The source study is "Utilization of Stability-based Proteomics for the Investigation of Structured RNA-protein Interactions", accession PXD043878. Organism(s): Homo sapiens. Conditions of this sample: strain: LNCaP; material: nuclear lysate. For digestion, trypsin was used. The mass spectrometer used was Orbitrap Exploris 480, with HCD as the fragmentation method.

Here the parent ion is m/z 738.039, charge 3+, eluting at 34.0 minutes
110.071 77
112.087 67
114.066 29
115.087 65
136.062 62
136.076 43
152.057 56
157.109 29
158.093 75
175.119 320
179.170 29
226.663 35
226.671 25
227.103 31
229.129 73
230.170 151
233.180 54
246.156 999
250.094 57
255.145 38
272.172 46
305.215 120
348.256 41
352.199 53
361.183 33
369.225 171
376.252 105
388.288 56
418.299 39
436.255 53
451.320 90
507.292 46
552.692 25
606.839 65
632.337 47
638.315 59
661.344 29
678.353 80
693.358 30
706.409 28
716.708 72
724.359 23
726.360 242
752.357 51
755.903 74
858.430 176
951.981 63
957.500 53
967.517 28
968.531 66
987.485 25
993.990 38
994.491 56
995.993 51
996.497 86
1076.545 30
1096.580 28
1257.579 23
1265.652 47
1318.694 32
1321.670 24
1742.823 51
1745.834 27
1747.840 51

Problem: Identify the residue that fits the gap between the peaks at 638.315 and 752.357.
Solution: The gap is 114.042, which matches asparagine (N), residue mass 114.043.

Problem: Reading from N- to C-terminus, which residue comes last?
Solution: Arginine, written R.

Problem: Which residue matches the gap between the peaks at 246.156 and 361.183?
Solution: They sit 115.027 apart, and that matches aspartate (D) (residue mass 115.027).

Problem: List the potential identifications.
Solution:
1. [TMTpro]-SMDNM[Oxidation]TVRVPETVADAR - confident

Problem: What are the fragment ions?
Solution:
  112.087 R-17 immonium
  157.109 y1-18
  158.093 y1-17
  175.119 y1
  227.103 int. PE
  229.129 y2-17
  246.156 y2
  305.215 cleaved tag
  361.183 y3
  606.839 y11^2
  632.337 y6
  638.315 b3
  716.708 p-64^3
  724.359 a4
  752.357 b4
  858.430 y8
  957.500 y9
  1096.580 y10-17

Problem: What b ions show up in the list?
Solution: b3 and b4.